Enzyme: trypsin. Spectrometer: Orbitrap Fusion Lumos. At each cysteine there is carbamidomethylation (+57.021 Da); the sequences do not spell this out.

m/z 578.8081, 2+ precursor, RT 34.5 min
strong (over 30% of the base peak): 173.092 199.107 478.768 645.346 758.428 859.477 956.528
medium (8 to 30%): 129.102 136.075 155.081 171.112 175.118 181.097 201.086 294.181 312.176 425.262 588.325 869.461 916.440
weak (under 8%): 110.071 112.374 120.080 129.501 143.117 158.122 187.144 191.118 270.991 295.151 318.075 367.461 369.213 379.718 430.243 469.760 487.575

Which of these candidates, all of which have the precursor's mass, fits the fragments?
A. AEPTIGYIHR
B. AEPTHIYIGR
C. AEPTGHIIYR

Answer: A

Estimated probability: 99%
Fragment annotation: 175.118 [y1], 312.176 [y2], 425.262 [y3], 588.325 [y4], 645.346 [y5], 758.428 [y6], 379.718 [y6(2+)], 859.477 [y7], 430.243 [y7(2+)], 956.528 [y8], 478.768 [y8(2+)], 201.086 [b2], 295.151 [y2-NH3], 469.760 [y8-H2O(2+)], 173.092 [a2], 143.117 [internal IG-CO], 171.112 [internal IG], 181.097 [internal PT-H2O], 199.107 [internal PT], 369.213 [internal PTIG], 110.071 [immonium H], 136.075 [immonium Y]